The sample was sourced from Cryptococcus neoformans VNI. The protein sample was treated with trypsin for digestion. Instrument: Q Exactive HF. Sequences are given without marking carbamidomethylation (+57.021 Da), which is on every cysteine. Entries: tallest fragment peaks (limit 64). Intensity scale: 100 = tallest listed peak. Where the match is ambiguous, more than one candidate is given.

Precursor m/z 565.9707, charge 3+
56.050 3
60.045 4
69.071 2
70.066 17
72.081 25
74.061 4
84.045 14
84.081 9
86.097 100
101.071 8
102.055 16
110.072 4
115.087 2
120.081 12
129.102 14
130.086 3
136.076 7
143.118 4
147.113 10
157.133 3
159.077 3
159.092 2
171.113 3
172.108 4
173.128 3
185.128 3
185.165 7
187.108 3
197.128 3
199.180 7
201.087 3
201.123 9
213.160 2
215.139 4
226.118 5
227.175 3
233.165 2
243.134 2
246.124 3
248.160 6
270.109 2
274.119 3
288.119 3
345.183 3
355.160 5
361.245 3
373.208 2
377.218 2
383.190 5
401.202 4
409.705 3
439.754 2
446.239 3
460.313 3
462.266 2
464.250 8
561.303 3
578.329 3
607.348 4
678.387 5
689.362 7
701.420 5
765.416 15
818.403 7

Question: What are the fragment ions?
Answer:
immonium S	60.045
immonium P	70.066
immonium V	72.081
y1++	74.061
immonium E-H2O	84.045
immonium K-NH3	84.081
immonium L/I	86.097
immonium Q	101.071
immonium E	102.055
immonium F	120.081
y1-H2O	129.102
y1-NH3	130.086
y1	147.113
internal-SA	159.077
internal-IS-CO	173.128
internal-VL-CO	185.165
internal-LT-H2O	197.128
internal-IS	201.123
internal-VL	213.160
internal-LT	215.139
internal-PQ	226.118
internal-EI	243.134
y2	248.160
b6++	345.183
internal-PQE	355.160
y3	361.245
b3	377.218
internal-EISA	401.202
b7++	409.705
y8++	439.754
b4-H2O	446.239
y4	460.313
b4	464.250
b5	561.303
y5	607.348
y6	678.387
b6	689.362
y7-CH4SO	701.420
y7	765.416
b7	818.403

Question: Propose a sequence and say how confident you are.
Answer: KTFSPQEISAM[Oxidation]VLTK (99%)